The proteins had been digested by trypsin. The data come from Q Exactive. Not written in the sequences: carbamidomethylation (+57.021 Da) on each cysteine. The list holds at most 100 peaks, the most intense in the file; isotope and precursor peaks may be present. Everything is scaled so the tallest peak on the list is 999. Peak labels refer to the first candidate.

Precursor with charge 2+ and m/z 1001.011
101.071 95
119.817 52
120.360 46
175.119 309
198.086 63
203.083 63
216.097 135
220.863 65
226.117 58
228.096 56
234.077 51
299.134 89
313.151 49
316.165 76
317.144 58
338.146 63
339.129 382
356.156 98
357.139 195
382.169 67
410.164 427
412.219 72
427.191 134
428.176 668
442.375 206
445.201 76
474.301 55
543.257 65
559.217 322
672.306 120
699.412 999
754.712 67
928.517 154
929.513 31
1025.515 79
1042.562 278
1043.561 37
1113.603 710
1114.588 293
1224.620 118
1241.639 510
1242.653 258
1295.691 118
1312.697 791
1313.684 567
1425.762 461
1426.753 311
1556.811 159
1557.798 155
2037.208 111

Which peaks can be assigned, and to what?
175.119: y1+, 474.301: y4+, 699.412: y6+, 928.517: y8+, 1042.562: y9+, 1113.603: y10+, 1241.639: y11+, 1312.697: y12+, 1425.762: y13+, 1556.811: y14+, 216.097: b2+, 445.201: b5+, 1224.620: y11-NH3+, 198.086: b2-H2O+, 356.156: b4-H2O+, 357.139: b4-NH3+, 427.191: b5-H2O+, 428.176: b5-NH3+, 559.217: b6-NH3+, 672.306: b7-NH3+, 101.071: a1+, 203.083: int AM, 226.117: int QP, 313.151: int PQS, 316.165: int AML, 317.144: int SGTA, 412.219: int PQSV, 929.513: y8+ M+1, 1043.561: y9+ M+1, 1242.653: y11+ M+1, 1426.753: y13+ M+1

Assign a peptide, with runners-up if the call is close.
1) QSGTAMLAQANTQPQSVIR (98%)

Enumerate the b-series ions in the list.
b2 and b5.

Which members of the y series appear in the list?
y1, y4, y6, y8, y9, y10, y11, y12, y13 and y14.

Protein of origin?
Flagellin (HMPREF9195_00385, A0AA87NND2, Treponema medium), residues 264 to 282 (not unique: other genes encoding it, 1).

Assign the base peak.
m/z 699.412, ion y6+, the last 6 residues (PQSVIR), charge 1+.